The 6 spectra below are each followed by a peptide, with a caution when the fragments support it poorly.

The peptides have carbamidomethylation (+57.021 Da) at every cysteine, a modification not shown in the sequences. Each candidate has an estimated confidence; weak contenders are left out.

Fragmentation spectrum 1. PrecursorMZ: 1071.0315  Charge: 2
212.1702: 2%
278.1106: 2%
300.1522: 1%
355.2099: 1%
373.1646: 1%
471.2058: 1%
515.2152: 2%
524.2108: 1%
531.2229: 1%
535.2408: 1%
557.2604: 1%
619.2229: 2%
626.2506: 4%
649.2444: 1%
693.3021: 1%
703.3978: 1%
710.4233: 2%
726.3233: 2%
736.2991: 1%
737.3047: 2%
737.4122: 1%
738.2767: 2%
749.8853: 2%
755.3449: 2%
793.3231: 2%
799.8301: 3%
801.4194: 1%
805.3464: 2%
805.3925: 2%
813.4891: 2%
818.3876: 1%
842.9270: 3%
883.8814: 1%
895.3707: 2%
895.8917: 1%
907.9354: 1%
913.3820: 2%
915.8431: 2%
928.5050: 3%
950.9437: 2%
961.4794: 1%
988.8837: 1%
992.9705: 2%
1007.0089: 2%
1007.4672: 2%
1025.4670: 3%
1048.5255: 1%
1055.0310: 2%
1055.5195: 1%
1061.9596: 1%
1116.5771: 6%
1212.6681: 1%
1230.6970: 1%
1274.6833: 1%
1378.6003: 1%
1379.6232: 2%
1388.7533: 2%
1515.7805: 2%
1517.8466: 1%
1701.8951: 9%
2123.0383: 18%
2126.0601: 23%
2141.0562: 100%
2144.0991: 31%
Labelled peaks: nothing assigned
Shortlist: unidentified

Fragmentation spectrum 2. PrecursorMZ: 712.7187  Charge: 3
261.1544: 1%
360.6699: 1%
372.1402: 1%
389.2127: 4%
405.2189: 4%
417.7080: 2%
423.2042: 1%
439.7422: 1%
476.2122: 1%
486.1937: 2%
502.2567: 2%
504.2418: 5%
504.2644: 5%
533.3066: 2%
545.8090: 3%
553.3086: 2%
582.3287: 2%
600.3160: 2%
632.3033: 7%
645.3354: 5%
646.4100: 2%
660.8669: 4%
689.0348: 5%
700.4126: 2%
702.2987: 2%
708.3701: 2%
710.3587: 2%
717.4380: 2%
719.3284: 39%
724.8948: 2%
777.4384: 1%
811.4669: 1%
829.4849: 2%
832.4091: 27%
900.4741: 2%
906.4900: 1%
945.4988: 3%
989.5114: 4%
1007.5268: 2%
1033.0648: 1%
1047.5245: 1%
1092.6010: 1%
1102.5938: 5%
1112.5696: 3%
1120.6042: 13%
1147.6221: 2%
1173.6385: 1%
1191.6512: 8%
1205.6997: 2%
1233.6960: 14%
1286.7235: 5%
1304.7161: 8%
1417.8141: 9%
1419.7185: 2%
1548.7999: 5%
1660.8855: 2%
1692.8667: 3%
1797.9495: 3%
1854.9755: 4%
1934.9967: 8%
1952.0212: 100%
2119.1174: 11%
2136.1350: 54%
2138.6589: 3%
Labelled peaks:
y3 261.1544
y4 389.2127
y5 504.2418
y6 632.3033
y7 719.3284
y8 832.4091
y9 945.4988
y13 1419.7185
y13^2+ 710.3587
y15 1660.8855
y16 1797.9495
y17 1854.9755
y18 1952.0212
y19^2+ 1033.0648
y19^3+ 689.0348
b7 717.4380
b10^2+ 545.8090
b11 1191.6512
b12 1304.7161
b13 1417.8141
y7-NH3 702.2987
y18-NH3 1934.9967
b7-NH3 700.4126
b11-H2O 1173.6385
b12-H2O 1286.7235
p 2136.1350
Shortlist:
1) ALPGHLKPFETLLSQN(+0.98)QGGK [0.95]

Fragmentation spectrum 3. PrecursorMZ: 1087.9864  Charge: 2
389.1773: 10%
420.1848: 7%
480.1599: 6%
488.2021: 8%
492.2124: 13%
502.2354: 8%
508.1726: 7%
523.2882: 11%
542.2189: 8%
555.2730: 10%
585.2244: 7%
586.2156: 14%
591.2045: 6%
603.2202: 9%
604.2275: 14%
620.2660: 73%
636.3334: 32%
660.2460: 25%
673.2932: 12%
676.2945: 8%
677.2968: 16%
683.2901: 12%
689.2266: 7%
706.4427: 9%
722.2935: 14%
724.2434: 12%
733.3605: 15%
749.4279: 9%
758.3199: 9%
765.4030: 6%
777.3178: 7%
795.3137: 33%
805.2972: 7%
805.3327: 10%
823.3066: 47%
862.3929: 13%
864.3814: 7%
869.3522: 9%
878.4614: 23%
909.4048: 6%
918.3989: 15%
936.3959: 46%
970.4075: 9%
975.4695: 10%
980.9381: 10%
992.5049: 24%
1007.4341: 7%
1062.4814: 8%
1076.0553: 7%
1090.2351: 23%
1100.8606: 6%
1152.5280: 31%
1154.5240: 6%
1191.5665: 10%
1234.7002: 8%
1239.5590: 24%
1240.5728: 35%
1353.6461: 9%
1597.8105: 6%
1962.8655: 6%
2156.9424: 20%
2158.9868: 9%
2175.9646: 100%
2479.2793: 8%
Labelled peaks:
y5 636.3334
y6 749.4279
y7 878.4614
y8 992.5049
y9 1152.5280
y10 1239.5590
y17^2+ 980.9381
b5 488.2021
b6 603.2202
b7 660.2460
b8 823.3066
b9 936.3959
y8-NH3 975.4695
y15-NH3^2+ 864.3814
b6-H2O 585.2244
b8-H2O 805.2972
b9-H2O 918.3989
a8 795.3137
y10 13C 1240.5728
Shortlist:
1) VDTDGN(+0.98)GYISCNELNDLFK [0.98]

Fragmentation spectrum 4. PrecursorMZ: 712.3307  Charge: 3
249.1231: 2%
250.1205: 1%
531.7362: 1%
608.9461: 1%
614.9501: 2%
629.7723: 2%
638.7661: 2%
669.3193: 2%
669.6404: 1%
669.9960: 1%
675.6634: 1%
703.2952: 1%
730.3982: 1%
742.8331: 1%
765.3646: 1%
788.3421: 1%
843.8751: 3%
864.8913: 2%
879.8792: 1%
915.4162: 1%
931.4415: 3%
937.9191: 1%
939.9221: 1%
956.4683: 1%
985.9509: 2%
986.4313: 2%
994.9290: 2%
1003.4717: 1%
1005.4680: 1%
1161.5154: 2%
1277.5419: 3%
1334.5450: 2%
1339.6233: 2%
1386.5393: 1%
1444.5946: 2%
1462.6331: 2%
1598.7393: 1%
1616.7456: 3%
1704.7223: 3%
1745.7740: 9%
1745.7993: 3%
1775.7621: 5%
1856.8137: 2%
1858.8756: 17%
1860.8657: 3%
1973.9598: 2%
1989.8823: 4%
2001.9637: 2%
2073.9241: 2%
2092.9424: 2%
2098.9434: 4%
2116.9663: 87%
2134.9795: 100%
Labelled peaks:
y7 730.3982
y12 1339.6233
y14 1616.7456
y15 1745.7993
y16 1858.8756
y17^2+ 1003.4717
y17^3+ 669.3193
b12 1462.6331
b14 1704.7223
b15 1775.7621
y14-H2O 1598.7393
y15-NH3^2+ 864.8913
b12-H2O 1444.5946
b16-H2O 1856.8137
a2 249.1231
p 2134.9795
Shortlist:
1) EFLENYLLTDEGLEAVNK + a calcium ion in place of two protons (+37.947 Da) (site open) [0.90]

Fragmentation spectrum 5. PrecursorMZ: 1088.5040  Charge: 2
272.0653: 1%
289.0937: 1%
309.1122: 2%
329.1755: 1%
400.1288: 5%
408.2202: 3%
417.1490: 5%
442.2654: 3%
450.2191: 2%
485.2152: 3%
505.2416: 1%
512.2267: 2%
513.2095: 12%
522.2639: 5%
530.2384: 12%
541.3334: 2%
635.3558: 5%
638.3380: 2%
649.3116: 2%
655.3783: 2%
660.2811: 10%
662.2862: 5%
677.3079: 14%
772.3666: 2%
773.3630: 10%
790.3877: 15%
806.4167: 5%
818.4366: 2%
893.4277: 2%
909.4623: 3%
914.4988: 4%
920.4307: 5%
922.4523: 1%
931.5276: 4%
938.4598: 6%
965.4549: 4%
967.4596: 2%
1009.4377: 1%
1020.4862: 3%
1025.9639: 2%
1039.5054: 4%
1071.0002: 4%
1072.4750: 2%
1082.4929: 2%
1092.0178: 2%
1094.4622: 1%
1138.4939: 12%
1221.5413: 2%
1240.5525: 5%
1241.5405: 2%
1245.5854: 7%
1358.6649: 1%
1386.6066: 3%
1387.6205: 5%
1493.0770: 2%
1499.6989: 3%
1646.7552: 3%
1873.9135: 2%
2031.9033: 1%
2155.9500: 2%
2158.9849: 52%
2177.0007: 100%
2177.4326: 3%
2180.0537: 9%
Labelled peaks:
y3 408.2202
y4 522.2639
y5 635.3558
y7 806.4167
y10 1138.4939
y12 1386.6066
y13 1499.6989
y14 1646.7552
b2 289.0937
b3 417.1490
b4 530.2384
b5 677.3079
b6 790.3877
y4-NH3 505.2416
y11-H2O 1221.5413
b2-NH3 272.0653
b3-NH3 400.1288
b4-H2O 512.2267
b4-NH3 513.2095
b5-NH3 660.2811
b6-H2O 772.3666
b6-NH3 773.3630
b7-NH3 920.4307
b8-H2O 1020.4862
a5 649.3116
y12 13C 1387.6205
Shortlist:
1) QCQIFLFTGCN(+0.98)GNLNNFK [0.95]

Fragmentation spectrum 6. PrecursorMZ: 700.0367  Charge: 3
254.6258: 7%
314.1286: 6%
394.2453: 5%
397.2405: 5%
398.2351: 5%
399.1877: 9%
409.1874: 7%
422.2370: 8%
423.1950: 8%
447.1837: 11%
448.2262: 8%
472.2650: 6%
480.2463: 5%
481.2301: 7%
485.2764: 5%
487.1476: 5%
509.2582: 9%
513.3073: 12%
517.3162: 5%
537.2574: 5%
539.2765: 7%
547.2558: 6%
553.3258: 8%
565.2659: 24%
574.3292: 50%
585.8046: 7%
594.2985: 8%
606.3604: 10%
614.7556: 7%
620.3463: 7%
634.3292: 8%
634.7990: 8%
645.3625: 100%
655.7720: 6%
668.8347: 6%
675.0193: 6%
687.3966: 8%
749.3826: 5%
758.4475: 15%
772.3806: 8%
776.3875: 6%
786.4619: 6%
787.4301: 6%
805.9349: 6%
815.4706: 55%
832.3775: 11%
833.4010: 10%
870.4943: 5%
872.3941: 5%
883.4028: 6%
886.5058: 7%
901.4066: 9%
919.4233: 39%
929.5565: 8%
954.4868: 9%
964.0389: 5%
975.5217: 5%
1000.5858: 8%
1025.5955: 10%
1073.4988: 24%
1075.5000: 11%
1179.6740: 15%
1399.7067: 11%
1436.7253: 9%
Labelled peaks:
y6 574.3292
y7 645.3625
y8 758.4475
y9 815.4706
y11 1025.5955
y11^2+ 513.3073
y13 1179.6740
b7 565.2659
b11 919.4233
b13 1073.4988
b7-H2O 547.2558
b11-H2O 901.4066
b17-NH3 1436.7253
int(PGPLG) 422.2370
Shortlist:
1) GPPGAQGPP(+15.99)GSPGPLGIAGLTGAR [0.35]

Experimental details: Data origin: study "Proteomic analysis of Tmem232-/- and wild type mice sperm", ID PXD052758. Species sampled: Mus musculus. Protein digestion was performed with trypsin. What were the spectra measured on? timsTOF Pro. Fragments with a clear isotope pattern were recalculated as singly charged ions.